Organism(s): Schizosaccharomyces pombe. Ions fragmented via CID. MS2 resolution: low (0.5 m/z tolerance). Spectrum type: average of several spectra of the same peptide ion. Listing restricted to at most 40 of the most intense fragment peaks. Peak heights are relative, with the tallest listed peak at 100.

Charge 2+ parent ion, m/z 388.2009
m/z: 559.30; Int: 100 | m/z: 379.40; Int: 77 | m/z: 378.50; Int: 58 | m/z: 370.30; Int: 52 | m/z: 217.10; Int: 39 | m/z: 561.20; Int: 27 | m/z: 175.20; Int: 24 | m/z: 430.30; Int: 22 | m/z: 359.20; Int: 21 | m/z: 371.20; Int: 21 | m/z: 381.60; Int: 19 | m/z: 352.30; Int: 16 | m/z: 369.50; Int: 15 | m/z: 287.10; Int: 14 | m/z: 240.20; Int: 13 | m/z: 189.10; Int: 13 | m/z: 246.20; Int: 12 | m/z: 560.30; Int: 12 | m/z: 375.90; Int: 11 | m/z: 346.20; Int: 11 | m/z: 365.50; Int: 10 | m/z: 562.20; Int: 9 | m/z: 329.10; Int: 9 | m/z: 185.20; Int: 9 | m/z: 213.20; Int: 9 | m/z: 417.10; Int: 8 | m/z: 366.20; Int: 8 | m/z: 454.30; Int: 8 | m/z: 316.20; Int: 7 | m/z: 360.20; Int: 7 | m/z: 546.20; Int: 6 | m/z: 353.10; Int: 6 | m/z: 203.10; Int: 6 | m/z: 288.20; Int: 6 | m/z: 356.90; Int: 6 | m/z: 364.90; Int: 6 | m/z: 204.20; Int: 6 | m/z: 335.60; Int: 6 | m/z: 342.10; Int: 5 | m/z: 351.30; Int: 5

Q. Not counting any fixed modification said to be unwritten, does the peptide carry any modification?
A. None.

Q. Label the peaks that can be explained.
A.
y1+: 175.20
a2+: 189.10
b2+: 217.10
y2+: 246.20
b3+: 346.20
y3+: 359.20
y3+ 13C: 360.20
parent-H2O++: 379.40
b4+: 417.10
y4+: 430.30
y5+: 559.30
y5+ 13C: 560.30

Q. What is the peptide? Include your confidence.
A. SEEAIAR - 98%

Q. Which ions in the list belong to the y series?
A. y1, y2, y3, y4 and y5.